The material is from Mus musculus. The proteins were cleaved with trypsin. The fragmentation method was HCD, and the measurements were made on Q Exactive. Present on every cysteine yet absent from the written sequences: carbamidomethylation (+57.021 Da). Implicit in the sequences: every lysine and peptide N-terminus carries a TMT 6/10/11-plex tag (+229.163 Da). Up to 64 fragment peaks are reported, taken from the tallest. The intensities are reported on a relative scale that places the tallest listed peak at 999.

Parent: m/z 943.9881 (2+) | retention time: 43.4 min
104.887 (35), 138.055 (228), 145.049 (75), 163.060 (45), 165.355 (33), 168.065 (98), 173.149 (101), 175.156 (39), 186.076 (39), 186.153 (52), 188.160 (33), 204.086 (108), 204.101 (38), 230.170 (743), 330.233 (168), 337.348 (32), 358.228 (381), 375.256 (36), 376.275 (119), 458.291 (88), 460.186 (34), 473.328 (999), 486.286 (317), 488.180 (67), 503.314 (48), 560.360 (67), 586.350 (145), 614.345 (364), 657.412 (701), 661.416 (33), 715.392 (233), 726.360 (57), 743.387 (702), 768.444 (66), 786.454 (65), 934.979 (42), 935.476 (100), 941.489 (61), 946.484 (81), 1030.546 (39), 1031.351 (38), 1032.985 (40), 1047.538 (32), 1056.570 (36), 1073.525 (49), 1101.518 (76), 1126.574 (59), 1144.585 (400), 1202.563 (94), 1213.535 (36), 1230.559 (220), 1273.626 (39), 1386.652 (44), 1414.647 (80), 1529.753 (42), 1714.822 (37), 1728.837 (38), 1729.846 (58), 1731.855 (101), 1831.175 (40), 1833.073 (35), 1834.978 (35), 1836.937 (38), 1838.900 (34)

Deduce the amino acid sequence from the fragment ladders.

Precursor m/z 943.9881 at 2+ works out to 1885.962 Da neutral mass.

Start at 19.018 (water plus a proton) and follow the y series from the C-terminus:
y1 376.275: +357.257 = K(+229.16)
y2 473.328: +97.053 = P
y3 560.360: +87.032 = S
y4 657.412: +97.052 = P
y5 786.454: +129.042 = E
y6 946.484: +160.030 = C(+57.02)
y7 1047.538: +101.054 = T
y8 1144.585: +97.047 = P
y9 1273.626: +129.041 = E
y11 1529.753: +256.127 = perhaps Q + Q
Mass difference, last y ion to MH+: 357.22 = Q with the terminal +229.16

b series from the N-terminal end, starting value H+ (1.007):
b1 358.228: +357.221 = Q with the terminal +229.16
b2 486.286: +128.058 = Q
b3 614.345: +128.059 = Q
b4 743.387: +129.042 = E
b6 941.489: +198.102 = maybe P + T; order not shown
b7 1101.518: +160.029 = C(+57.02)
b8 1230.559: +129.041 = E
b10 1414.647: +184.088 = maybe P + S; order not shown
The last b ion falls 454.31 short of MH+ minus water, which corresponds to maybe K(+229.16) + P; order not shown

The peptide in the match is QQQEPTCEPSPK, at 1885.961 Da by calculation.

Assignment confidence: very high
Annotated peaks:
376.275	y1
473.328	y2
560.360	y3
657.412	y4
786.454	y5
946.484	y6
1047.538	y7
1144.585	y8
1273.626	y9
1529.753	y11
358.228	b1
486.286	b2
614.345	b3
743.387	b4
941.489	b6
1101.518	b7
1230.559	b8
1414.647	b10
768.444	y5-H2O
1126.574	y8-H2O
726.360	b4-NH3
1213.535	b8-NH3
330.233	a1
458.291	a2
586.350	a3
715.392	a4
1073.525	a7
1202.563	a8
1386.652	a10
934.979	p-H2O++
935.476	p-NH3++
488.180	int. EPTC
230.170	tag ion